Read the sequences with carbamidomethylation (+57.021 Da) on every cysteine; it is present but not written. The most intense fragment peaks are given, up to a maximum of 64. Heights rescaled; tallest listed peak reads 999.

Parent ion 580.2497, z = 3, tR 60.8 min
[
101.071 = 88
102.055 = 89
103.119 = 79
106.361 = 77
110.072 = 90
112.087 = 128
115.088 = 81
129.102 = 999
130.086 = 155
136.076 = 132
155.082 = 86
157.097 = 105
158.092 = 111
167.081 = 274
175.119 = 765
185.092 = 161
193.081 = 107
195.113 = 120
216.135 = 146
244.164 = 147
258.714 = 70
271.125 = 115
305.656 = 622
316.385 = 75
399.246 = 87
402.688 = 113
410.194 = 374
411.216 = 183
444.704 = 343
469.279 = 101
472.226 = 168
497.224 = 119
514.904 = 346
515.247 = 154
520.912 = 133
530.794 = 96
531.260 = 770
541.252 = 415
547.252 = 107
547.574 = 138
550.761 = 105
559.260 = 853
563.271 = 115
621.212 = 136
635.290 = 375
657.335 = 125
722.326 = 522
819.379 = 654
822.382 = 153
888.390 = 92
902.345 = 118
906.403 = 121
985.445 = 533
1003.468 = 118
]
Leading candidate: RNSNS[Phospho]PPSPSSMNQR
Est. probability: 75%
Alternative assignments: RNSNSPPS[Phospho]PSSMNQR [25%]
From protein: Interferon regulatory factor 2-binding protein 2 (IRF2BP2, Q7Z5L9)
Location: 453-467
Protein's organism: Homo sapiens
Fragment matches under the best match: 175.12: y1, 635.29: y5, 722.33: y6, 819.38: y7, 410.19: y7^2+, 906.40: y8, 1003.47: y9, 550.76: y10^2+, 472.23: b4, 158.09: y1-NH3, 888.39: y8-H2O, 444.70: y8-H2O^2+, 985.45: y9-H2O, 541.25: b5-H3PO4, 621.21: b5-H2O, 271.13: b5-H3PO4^2+, 822.38: b8-H3PO4, 902.35: b8-H2O, 547.25: b11-H3PO4^2+, 157.10: int. PS-CO, 167.08: int. PS-H2O, 185.09: int. PS, 195.11: int. PP, 101.07: immonium Q, 112.09: immonium R-NH3

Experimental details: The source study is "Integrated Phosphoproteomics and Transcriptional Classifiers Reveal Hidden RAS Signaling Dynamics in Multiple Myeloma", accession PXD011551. In terms of species, the sample is from Homo sapiens. Sample details: health: multiple myeloma; strain: AMO-1; extract: phosphopeptide enrichment (Fe3+-IMAC). Digested with trypsin. The fragmentation method was HCD, and the measurements were made on Q Exactive Plus.